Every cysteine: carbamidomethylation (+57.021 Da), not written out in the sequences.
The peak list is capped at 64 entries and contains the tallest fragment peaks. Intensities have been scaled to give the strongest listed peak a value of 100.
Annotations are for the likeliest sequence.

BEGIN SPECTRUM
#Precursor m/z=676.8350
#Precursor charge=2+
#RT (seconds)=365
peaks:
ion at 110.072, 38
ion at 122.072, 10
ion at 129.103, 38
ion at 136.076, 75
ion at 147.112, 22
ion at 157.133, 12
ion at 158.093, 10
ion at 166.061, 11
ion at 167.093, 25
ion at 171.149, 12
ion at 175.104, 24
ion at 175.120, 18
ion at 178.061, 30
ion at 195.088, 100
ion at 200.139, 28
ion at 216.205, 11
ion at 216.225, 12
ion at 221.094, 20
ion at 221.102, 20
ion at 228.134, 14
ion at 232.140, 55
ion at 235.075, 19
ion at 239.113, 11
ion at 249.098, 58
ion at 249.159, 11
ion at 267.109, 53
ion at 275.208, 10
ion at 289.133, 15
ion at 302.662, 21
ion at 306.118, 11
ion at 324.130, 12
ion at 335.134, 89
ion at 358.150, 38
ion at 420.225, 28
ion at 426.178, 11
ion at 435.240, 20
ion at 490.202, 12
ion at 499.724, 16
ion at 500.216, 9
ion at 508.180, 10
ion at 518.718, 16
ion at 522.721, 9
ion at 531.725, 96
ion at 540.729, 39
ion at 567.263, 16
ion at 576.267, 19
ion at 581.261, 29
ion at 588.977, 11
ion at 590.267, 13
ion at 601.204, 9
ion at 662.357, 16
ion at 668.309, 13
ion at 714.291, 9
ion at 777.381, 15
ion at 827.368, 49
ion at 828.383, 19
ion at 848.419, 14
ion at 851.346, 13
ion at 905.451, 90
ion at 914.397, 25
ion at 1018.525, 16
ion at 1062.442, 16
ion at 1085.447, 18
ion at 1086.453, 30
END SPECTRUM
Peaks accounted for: 147.112 is y1, 275.208 is y2, 435.240 is y3, 662.357 is y5, 777.381 is y6, 848.419 is y7, 905.451 is y8, 1018.525 is y9, 221.094 is b2, 335.134 is b3, 576.267 is b6, 129.103 is y1-H2O, 668.309 is precursor-NH3^2, 136.076 is Y immonium
Putative peptide: YGNIGADQVCKK [0.99]
PTMs: only the fixed ones; Chemical formula: C57H93N17O19S; Bonds covered: 9 of 11; From protein: Fibronectin type III-like domain-containing protein (LOC100826449, I1IF60); Residues: 376-387

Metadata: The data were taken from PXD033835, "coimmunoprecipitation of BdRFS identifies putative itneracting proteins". The origin of the sample is Brachypodium distachyon. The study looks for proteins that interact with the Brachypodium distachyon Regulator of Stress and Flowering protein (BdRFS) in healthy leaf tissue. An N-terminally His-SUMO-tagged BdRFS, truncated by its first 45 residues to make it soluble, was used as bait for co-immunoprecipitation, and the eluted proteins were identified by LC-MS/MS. Experimental condition: material: leaf; health: healthy; extract: co-immunoprecipitation eluate, in-gel trypsin digest. Proteins were cut into peptides with trypsin. Data were collected with HCD fragmentation on Q Exactive HF.